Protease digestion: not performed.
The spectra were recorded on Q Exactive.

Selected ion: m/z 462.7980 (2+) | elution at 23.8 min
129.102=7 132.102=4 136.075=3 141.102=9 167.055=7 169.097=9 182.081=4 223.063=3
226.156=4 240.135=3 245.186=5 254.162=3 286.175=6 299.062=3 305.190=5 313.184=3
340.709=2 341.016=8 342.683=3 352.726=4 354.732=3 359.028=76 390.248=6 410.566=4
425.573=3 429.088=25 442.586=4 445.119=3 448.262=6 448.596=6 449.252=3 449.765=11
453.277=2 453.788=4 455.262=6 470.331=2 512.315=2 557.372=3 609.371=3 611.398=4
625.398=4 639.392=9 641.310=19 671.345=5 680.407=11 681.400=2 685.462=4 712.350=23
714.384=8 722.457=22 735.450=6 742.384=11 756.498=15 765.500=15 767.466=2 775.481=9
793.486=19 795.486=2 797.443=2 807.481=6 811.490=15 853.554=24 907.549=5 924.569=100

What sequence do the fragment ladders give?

Precursor (2+) at m/z 462.7980: neutral mass 923.581 Da.

y ions, from the C-terminus, starting at water plus a proton (19.018):
y1 132.102: +113.084 = L/I
y2 245.186: +113.084 = L/I
y4 470.331: +225.145 = possibly K + P (order not shown)
y5 557.372: +87.041 = S
y6 685.462: +128.090 = K
y7 756.498: +71.036 = A
y8 853.554: +97.056 = P
Remainder from the last y ion to MH+: 71.03 = A

b series, N-terminal end first, starting from the mass of a proton (1.007):
b2 169.097: +168.090 = possibly A + P (order not shown)
b3 240.135: +71.038 = A
b5 455.262: +215.127 = possibly K + S (order not shown)
b7 680.407: +225.145 = possibly K + P (order not shown)
b8 793.486: +113.079 = L/I
The whole peptide (MH+ - H2O) lies 113.09 above the last b ion, matching L/I

These singly charged ions give only part of the sequence: APAKS<gap 225.145>LL. I and L are not distinguished.

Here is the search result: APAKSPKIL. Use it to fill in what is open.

PK weighs 225.148, for the gap of 225.145.
The peptide's calculated mass is 923.580 Da.

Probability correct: 0.99
Assigned peaks: y1 (132.102), a2 (141.102), b2 (169.097), b3 (240.135), y2 (245.186), b7 2+ (340.709), prec-H2O 2+ (453.788), b5 (455.262), y4 (470.331), y5 (557.372), internal-PAKSPK (609.371), b7 (680.407), y6 (685.462), y7 (756.498), a8 (765.500), b8-H2O (775.481), b8 (793.486), y8 (853.554)